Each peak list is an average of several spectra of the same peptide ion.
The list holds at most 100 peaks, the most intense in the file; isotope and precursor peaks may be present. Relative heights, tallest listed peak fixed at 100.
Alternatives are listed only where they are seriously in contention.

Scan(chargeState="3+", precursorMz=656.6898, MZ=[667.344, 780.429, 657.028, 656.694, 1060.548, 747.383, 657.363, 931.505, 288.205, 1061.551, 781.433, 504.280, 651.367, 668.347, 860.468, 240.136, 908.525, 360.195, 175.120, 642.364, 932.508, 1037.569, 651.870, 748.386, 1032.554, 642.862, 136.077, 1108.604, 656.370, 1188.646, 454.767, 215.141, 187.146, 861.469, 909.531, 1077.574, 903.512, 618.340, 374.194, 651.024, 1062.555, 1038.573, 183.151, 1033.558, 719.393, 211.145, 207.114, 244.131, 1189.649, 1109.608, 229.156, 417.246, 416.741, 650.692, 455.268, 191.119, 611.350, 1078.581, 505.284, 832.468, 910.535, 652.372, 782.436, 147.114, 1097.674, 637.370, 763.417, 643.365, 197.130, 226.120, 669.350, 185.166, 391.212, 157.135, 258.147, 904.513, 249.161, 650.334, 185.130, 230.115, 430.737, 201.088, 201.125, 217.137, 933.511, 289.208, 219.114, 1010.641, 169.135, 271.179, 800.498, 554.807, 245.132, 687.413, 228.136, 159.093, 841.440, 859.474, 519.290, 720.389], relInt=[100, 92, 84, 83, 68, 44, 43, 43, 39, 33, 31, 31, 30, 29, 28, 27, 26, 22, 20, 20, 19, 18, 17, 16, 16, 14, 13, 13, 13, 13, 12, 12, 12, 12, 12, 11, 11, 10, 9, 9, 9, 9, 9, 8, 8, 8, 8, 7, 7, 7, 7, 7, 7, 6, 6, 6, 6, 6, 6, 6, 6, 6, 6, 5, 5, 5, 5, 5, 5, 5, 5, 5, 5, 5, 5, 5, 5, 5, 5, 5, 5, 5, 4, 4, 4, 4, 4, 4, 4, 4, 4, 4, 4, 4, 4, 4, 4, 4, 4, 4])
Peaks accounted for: y1 +R = 175.12, y2 +L = 288.21, y3 +E = 417.25, y4 +S = 504.28, y5 +Y = 667.34, y6 +L = 780.43, y7 +K = 908.53, y7++ = 454.77, y8 +E = 1037.57, y8++ = 519.29, y9 +A = 1108.60, y9++ = 554.81, y10++ +L = 611.35, b3 +SFR = 391.21, b5 +VQ = 618.34, b6 +E = 747.38, b6++ = 374.19, b7 +L = 860.47, b7++ = 430.74, b8 +A = 931.51, b9 +E = 1060.55, b10 +K = 1188.65, b11++ +L = 651.37, y2-NH3 = 271.18, y4-NH3++ = 244.13, b11-H2O++ = 642.36, a2 = 207.11, a6 = 719.39, a7 = 832.47, a8 = 903.51, a9 = 1032.55, precursor-H2O+++ = 650.69, precursor-NH3+++ = 651.02, precursor+++ = 656.69, LA-CO internal = 157.14, LA internal = 185.13, AE internal = 201.09, VQ internal = 228.14, EK-H2O internal = 240.14, EK internal = 258.15, immonium Y = 136.08, y2 isotope = 289.21, y7++ isotope = 455.27, y4 isotope = 505.28, b11-H2O++ isotope = 642.86, b11-H2O++ 2nd isotope = 643.37, b11++ isotope = 651.87, b11++ 2nd isotope = 652.37, precursor+++ isotope = 657.03, precursor+++ 2nd isotope = 657.36, y5 isotope = 668.35, y5 2nd isotope = 669.35, a6 isotope = 720.39, b6 isotope = 748.39, y6 isotope = 781.43, y6 2nd isotope = 782.44, b7 isotope = 861.47, a8 isotope = 904.51, y7 isotope = 909.53, y7 2nd isotope = 910.54, b8 isotope = 932.51, b8 2nd isotope = 933.51, a9 isotope = 1033.56, y8 isotope = 1038.57, b9 isotope = 1061.55, b9 2nd isotope = 1062.56, y9 isotope = 1109.61, b10 isotope = 1189.65
Sequences that fit:
* SFRVQELAEKLYSELR - near certain, 99%
Calculated mass: 1967.0476 Da
Bond coverage: 12 of 15
Residues the ladder does not order: S1-R3, V4-Q5

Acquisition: Sample: Escherichia coli. Fragmentation mode: HCD.